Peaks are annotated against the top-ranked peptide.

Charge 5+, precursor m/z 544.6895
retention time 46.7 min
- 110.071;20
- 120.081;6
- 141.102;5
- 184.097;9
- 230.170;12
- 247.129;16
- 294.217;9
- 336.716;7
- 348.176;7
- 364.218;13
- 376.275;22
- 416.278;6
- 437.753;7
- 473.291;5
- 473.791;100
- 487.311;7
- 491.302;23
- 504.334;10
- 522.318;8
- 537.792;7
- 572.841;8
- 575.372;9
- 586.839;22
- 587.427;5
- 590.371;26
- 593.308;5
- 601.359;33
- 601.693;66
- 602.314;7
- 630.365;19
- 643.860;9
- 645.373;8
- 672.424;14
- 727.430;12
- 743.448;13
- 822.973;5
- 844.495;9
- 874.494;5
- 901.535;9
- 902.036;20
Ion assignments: Imm-H at 110.071; Imm-F at 120.081; cleaved tag at 230.170; b(1) 2+ at 294.217; y(4) 2+ at 364.218; y(1) at 376.275; b(3) 2+ at 416.278; y(5) 2+ at 437.753; y(2)-H2O at 473.291; b(4) 2+ at 473.791; y(2) at 491.302; b(5) 2+ at 522.318; y(7) 2+ at 537.792; b(6) 2+ at 586.839; b(1) at 587.427; y(3) at 590.371; y(8)-H2O 2+ at 593.308; y(8) 2+ at 602.314; b(7) 2+ at 643.860; y(4) at 727.430; y(5) at 874.494
Best candidate: [TMT6plex]-K[TMT6plex]PFDPENTEEAEFHVDK[TMT6plex], secure
Chemical formula: C114[13C]12H190N25[15N]3O38
Monoisotopic mass: 2718.4109 Da
Error: +0.1 ppm
Intensity explained: 55%
Backbone bonds with an ion: 13 of 16
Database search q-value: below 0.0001
From protein: Alpha-1-antitrypsin 1-2 (Serpina1b, P22599)
Residues: 214-230
Species: Mus musculus
Precursor neutral mass: 2718.411 Da

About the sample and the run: Source species: Mus musculus. Conditions of this sample: strain: C57BL/6N; sex: male and female mixed in TMT set. Protease for the digest: trypsin. Run on Orbitrap Exploris 240, fragmented with HCD.